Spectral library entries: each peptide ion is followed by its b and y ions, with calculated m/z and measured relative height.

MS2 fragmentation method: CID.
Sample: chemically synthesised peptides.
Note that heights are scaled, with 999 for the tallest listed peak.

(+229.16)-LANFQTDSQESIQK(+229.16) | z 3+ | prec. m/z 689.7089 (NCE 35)
[343.254,24] b1,
[376.276,282] y1,
[414.291,59] b2,
[504.334,999] y2,
[524.795,12] y7^2+,
[528.334,47] b3,
[582.309,12] y8^2+,
[617.418,176] y3,
[632.833,12] y9^2+,
[675.403,71] b4,
[704.450,176] y4,
[803.461,141] b5,
[833.493,71] y5,
[904.509,71] b6,
[1019.536,94] b7,
[1106.568,59] b8,
[1234.627,35] b9,
[1363.669,24] b10

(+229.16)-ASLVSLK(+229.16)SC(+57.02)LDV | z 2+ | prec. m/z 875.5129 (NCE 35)
[301.207,20] b1,
[346.197,10] y3,
[388.239,40] b2,
[501.323,70] b3,
[575.821,30] y8^2+,
[579.387,130] b7^2+,
[593.260,20] y5,
[600.392,100] b4,
[622.903,50] b8^2+,
[681.897,20] y10^2+,
[687.424,60] b5,
[702.918,160] b9^2+,
[725.413,40] y11^2+,
[759.460,310] b10^2+,
[800.508,40] b6,
[816.973,999] b11^2+,
[950.518,30] y6,
[1063.602,40] y7,
[1150.634,100] y8,
[1157.766,20] b7,
[1249.702,40] y9,
[1362.786,20] y10,
[1449.818,10] y11

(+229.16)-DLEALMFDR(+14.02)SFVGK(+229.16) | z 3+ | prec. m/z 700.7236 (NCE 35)
[345.197,190] b1,
[376.276,60] y1,
[433.297,310] y2,
[458.281,130] b2,
[468.795,999] y6^2+,
[526.309,40] y7^2+,
[532.366,210] y3,
[587.324,230] b3,
[599.843,70] y8^2+,
[658.361,200] b4,
[665.363,130] y9^2+,
[667.852,160] b9^2+,
[679.434,250] y4,
[721.905,20] y10^2+,
[757.424,280] y11^2+,
[766.466,250] y5,
[771.445,260] b5,
[784.903,10] b11^2+,
[821.945,110] y12^2+,
[834.437,50] b12^2+,
[878.487,210] y13^2+,
[902.485,130] b6,
[936.583,330] y6,
[1049.554,40] b7,
[1051.610,50] y7,
[1164.581,180] b8

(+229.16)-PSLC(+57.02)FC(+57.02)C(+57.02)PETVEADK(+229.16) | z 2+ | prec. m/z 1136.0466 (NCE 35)
[376.276,889] y1,
[414.255,180] b2,
[491.303,140] y2,
[510.774,20] y7^2+,
[527.339,290] b3,
[562.340,340] y3,
[687.370,440] b4,
[691.382,440] y4,
[719.331,20] y10^2+,
[790.451,190] y5,
[834.438,380] b5,
[872.881,10] y12^2+,
[891.498,410] y6,
[929.423,20] y13^2+,
[972.939,50] y14^2+,
[994.469,509] b6,
[1020.541,120] y7,
[1117.594,859] y8,
[1154.499,500] b7,
[1251.552,20] b8,
[1277.625,440] y9,
[1380.595,370] b9,
[1437.655,480] y10,
[1481.642,210] b10,
[1580.711,250] b11,
[1584.724,340] y11,
[1709.753,500] b12,
[1744.754,300] y12,
[1780.791,150] b13,
[1857.838,70] y13,
[1895.818,999] b14,
[1944.870,40] y14

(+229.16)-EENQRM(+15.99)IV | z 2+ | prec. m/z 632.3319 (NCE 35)
[443.733,999] b5^2+,
[488.255,500] b2,
[517.250,500] b6^2+,
[573.792,500] b7^2+,
[602.298,500] b3

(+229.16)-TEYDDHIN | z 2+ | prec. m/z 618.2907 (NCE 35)
[246.145,40] y2,
[331.218,10] b1,
[383.204,30] y3,
[460.260,40] b2,
[495.722,999] b6^2+,
[498.231,120] y4,
[552.264,889] b7^2+,
[738.351,220] b4,
[776.321,20] y6,
[853.378,200] b5,
[990.437,180] b6

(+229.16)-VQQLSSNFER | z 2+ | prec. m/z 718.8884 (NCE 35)
[304.162,40] y2,
[329.239,539] b1,
[370.172,10] y6^2+,
[426.714,10] y7^2+,
[451.230,110] y3,
[457.297,460] b2,
[565.273,130] y4,
[585.356,609] b3,
[652.305,220] y5,
[698.440,739] b4,
[739.337,500] y6,
[785.472,460] b5,
[852.421,380] y7,
[872.504,200] b6,
[980.480,400] y8,
[986.547,390] b7,
[1108.538,999] y9,
[1133.615,260] b8,
[1262.658,979] b9

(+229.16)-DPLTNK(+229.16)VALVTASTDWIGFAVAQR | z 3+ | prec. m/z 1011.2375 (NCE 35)
[345.197,60] b1,
[374.215,20] y3,
[374.709,10] y7^2+,
[442.250,20] b2,
[473.283,30] y4,
[524.290,40] y9^2+,
[544.320,30] y5,
[555.334,10] b3,
[564.345,30] b6^2+,
[581.804,10] y10^2+,
[613.879,80] b7^2+,
[632.328,20] y11^2+,
[649.398,140] b8^2+,
[656.382,30] b4,
[675.844,30] y12^2+,
[691.389,40] y6,
[705.940,210] b9^2+,
[711.362,20] y13^2+,
[748.410,160] y7,
[755.474,200] b10^2+,
[761.886,20] y14^2+,
[770.425,40] b5,
[805.998,80] b11^2+,
[811.420,90] y15^2+,
[841.516,80] b12^2+,
[861.494,80] y8,
[867.962,20] y16^2+,
[885.032,80] b13^2+,
[903.481,40] y17^2+,
[935.556,290] b14^2+,
[953.015,30] y18^2+,
[993.070,999] b15^2+,
[1047.573,749] y9,
[1086.109,70] b16^2+,
[1127.682,30] b6,
[1131.644,30] y19^2+,
[1142.651,150] b17^2+,
[1162.600,90] y10,
[1171.162,80] b18^2+,
[1188.666,20] y20^2+,
[1226.751,240] b7,
[1239.189,20] y21^2+,
[1244.696,30] b19^2+,
[1263.648,60] y11,
[1280.215,40] b20^2+,
[1297.788,10] b8,
[1329.749,80] b21^2+,
[1344.258,200] y23^2+,
[1350.680,120] y12,
[1365.268,30] b22^2+,
[1410.872,30] b9,
[1421.717,50] y13,
[1429.297,50] b23^2+,
[1509.940,10] b10,
[1522.765,110] y14,
[1621.833,50] y15,
[1734.917,30] y16,
[1805.954,20] y17,
[1985.132,20] b15

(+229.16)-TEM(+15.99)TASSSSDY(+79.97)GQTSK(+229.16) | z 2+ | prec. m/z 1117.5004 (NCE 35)
[331.218,40] b1,
[376.276,160] y1,
[460.260,260] b2,
[463.308,160] y2,
[564.355,180] y3,
[607.296,70] b3,
[692.414,40] y4,
[708.344,100] b4,
[749.435,190] y5,
[779.381,270] b5,
[866.413,200] b6,
[952.395,20] y15^2+,
[953.445,150] b7,
[992.465,999] y6,
[1040.477,200] b8,
[1107.492,50] y7,
[1127.509,30] b9,
[1194.524,220] y8,
[1242.536,629] b10,
[1281.556,230] y9,
[1368.588,250] y10,
[1455.620,340] y11,
[1485.565,50] b11,
[1526.657,140] y12,
[1542.587,30] b12,
[1627.705,100] y13,
[1670.645,70] b13,
[1771.693,20] b14,
[1774.740,80] y14,
[1858.725,20] b15,
[1903.783,10] y15

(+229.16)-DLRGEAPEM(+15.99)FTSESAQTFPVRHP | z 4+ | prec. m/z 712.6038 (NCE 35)
[253.130,17] y2,
[303.180,67] y5^2+,
[345.197,183] b1,
[376.714,33] y6^2+,
[400.727,33] b5^2+,
[409.231,50] y3,
[427.238,33] y7^2+,
[436.245,67] b6^2+,
[458.281,17] b2,
[484.772,17] b7^2+,
[491.267,33] y8^2+,
[508.299,50] y4,
[526.785,33] y9^2+,
[535.267,17] y14^3+,
[549.293,100] b8^2+,
[570.301,50] y10^2+,
[605.352,666] y5,
[622.811,200] b9^2+,
[627.293,33] y16^3+,
[634.823,50] y11^2+,
[671.404,50] b4,
[678.339,83] y12^2+,
[683.323,216] y18^3+,
[696.345,50] b10^2+,
[726.337,17] y19^3+,
[728.863,50] y13^2+,
[745.344,33] y20^3+,
[746.869,233] b11^2+,
[752.420,250] y6,
[790.385,83] b12^2+,
[797.378,50] y21^3+,
[800.446,33] b5,
[802.397,17] y14^2+,
[835.073,450] y22^3+,
[853.468,250] y7,
[854.906,316] b13^2+,
[865.762,416] b21^3+,
[871.484,33] b6,
[875.914,33] y15^2+,
[898.422,300] b14^2+,
[911.448,999] b22^3+,
[933.941,333] b15^2+,
[940.436,17] y16^2+,
[981.526,133] y8,
[988.962,100] y17^2+,
[997.970,166] b16^2+,
[1024.481,17] y18^2+,
[1048.494,133] b17^2+,
[1122.028,50] b18^2+